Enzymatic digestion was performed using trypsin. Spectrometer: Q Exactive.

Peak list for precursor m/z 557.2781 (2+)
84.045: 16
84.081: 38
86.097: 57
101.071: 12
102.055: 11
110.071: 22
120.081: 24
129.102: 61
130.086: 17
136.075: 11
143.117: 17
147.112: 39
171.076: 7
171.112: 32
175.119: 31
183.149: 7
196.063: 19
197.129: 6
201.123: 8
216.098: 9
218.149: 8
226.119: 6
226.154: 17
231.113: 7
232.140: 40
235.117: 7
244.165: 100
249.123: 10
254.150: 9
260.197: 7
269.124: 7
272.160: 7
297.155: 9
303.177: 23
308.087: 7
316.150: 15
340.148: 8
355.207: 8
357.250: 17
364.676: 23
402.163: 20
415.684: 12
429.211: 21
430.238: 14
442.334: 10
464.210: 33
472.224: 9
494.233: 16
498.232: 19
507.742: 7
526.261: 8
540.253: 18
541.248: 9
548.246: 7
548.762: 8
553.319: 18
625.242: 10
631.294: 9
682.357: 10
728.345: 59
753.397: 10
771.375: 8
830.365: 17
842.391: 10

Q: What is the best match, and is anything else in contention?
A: VATNPHFDGR
Match probability: 99%
Alternative assignments: nothing close

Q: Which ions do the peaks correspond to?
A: y1 +R = 175.119; y2 +G = 232.140; y4 +FD = 494.233; y5 +H = 631.294; y5(2+) = 316.150; y6 +P = 728.345; y6(2+) = 364.676; y7 +N = 842.391; y8(2+) +T = 472.224; y9(2+) +A = 507.742; b2 +VA = 171.112; b3 +T = 272.160; b3-H2O = 254.150; a2 = 143.117; a3 = 244.165; precursor-NH3(2+) = 548.762; immonium H = 110.071; immonium F = 120.081

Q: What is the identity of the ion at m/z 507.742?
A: That's y9(2+) at m/z 507.742, in other words the last 9 residues (ATNPHFDGR), charge 2+.

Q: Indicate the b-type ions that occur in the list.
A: b2 and b3.

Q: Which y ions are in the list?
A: y1, y2, y4, y5, y6, y7, y8 and y9.

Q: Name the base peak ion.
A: m/z 244.165 represents a3, namely the first 3 residues (VAT), charge 1+, minus CO.